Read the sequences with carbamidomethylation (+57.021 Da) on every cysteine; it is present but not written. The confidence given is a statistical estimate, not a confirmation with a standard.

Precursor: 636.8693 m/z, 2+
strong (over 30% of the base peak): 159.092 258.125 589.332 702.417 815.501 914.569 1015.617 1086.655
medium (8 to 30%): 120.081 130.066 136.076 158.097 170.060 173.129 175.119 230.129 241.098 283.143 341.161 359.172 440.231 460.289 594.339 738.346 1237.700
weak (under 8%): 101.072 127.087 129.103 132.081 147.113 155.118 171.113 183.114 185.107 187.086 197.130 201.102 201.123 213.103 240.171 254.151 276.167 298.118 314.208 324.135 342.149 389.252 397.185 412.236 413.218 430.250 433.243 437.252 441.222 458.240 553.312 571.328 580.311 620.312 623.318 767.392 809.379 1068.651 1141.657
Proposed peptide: WATVILEALTR
Confidence in the match: confident
Mods: none
Formula: C59H97N15O16
Calculated monoisotopic mass: 1271.7238 Da
Mass error: +0.2 ppm
Bond coverage: 10 of 10
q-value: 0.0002
Order not shown by the fragments: none
Ion assignments: 159.09 -> imm(W), 173.13 -> int TV-CO, 175.12 -> y1, 183.11 -> int TV-H2O, 201.12 -> int TV, 230.13 -> a2, 258.13 -> b2, 276.17 -> y2, 314.21 -> int TVI, 341.16 -> b3-H2O, 359.17 -> b3, 389.25 -> y3, 440.23 -> b4-H2O, 458.24 -> b4, 460.29 -> y4, 553.31 -> b5-H2O, 571.33 -> b5, 589.33 -> y5, 702.42 -> y6, 815.50 -> y7, 914.57 -> y8, 1015.62 -> y9, 1068.65 -> y10-H2O, 1086.66 -> y10

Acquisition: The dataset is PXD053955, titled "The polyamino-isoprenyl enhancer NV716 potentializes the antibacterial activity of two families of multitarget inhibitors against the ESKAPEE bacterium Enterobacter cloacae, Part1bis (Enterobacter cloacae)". Sample organism: Enterobacter cloacae. Experimental condition: strain: ATCC 23355; material: cell lysate; extract: streptavidin enrichment of click-labelled proteins. Cleaved with trypsin. Data were collected on Q Exactive Plus. These are deconvoluted peaks, so an ion of higher charge, the precursor included, can appear at its 1+ m/z.